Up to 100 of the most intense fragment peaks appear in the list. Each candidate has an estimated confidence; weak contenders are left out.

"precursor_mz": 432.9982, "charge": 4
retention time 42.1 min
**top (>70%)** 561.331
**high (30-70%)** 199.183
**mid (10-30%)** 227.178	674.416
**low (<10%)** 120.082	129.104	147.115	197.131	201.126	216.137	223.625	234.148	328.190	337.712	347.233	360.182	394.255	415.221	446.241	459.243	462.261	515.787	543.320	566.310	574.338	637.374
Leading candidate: QLDKITLDDIKPSSR
Est. probability: 0.90
Modifications: none; Elemental formula: C74H129N21O26; Monoisotopic mass: 1727.9418 Da; Bond coverage: 5 of 14; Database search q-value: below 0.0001; Order not fixed by the main ion series: Q1-I5, D8-I10, P12-R15
Marked peaks: 223.63 is y4++; 446.24 is y4+; 459.24 is y8++; 515.79 is y9++; 566.31 is y10++; 574.34 is y5+

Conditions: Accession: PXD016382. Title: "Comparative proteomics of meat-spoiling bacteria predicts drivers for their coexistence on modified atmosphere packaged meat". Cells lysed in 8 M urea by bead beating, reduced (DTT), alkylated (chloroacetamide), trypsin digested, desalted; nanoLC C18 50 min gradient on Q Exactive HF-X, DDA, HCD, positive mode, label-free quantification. Experimental condition: material: bacterial cells; medium: meat simulation medium; time: exponential growth phase. The digestion used trypsin. The spectra come from Q Exactive HF-X, and fragmentation was by HCD.